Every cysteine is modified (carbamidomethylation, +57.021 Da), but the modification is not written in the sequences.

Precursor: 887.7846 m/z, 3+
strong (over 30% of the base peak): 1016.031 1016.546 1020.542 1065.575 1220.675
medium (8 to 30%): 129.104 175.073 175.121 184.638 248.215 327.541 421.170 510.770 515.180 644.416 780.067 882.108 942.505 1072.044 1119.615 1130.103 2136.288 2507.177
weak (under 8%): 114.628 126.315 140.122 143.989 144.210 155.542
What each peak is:
| m/z | ion |
|---|---|
| 175.12 | y1 +R |
| 644.42 | y5 |
| 1020.54 | y9 |
| 510.77 | y9²⁺ |
| 1119.62 | y10 +V |
| 942.51 | y16²⁺ |
| 1016.03 | y17²⁺ +F |
| 1065.58 | y18²⁺ +V |
| 515.18 | b5-NH3 |
| 175.07 | a2 |
| 882.11 | p-NH3³⁺ |
Best match: SDSNQVFSYKVWTVSSSDKLLDR
Estimated probability: 0.90
Modified residues: none; Intensity explained: 51%; Bonds covered: 7 of 22; Protein match: Ankyrin repeat domain-containing protein 55 (ANKRD55, Q3KP44)

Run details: The sample was prepared from Homo sapiens. Proteins were digested with trypsin. MS/MS fragmentation: HCD.